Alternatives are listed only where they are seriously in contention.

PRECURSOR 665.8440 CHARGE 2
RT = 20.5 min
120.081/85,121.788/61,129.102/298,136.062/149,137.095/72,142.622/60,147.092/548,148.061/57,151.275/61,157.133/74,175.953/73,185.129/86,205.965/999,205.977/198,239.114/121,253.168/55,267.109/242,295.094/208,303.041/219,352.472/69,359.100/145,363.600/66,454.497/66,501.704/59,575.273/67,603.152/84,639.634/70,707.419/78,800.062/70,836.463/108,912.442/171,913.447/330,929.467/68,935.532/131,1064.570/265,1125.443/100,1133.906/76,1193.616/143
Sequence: HEEVEIYRQK
Probability correct: 0.99
Other possibilities: none close
Formula: C58H91N17O19 | Mass error: +4.3 ppm | Backbone bonds with an ion: 5 of 9 | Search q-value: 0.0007 | Neutral mass: 1329.673 Da
Peak identities:
707.42 y5
836.46 y6
935.53 y7
1064.57 y8
1193.62 y9
267.11 b2
129.10 y1-H2O
239.11 a2

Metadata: Organism of origin: Homo sapiens. Recorded for this sample: material: organoid conditioned medium; treatment: forskolin; dose: 10 µM; time: 24 h secretion after 5 days differentiation; extract: 10 kDa filtrate, endogenous peptides. Digested with trypsin. Acquired on Q Exactive HF with HCD.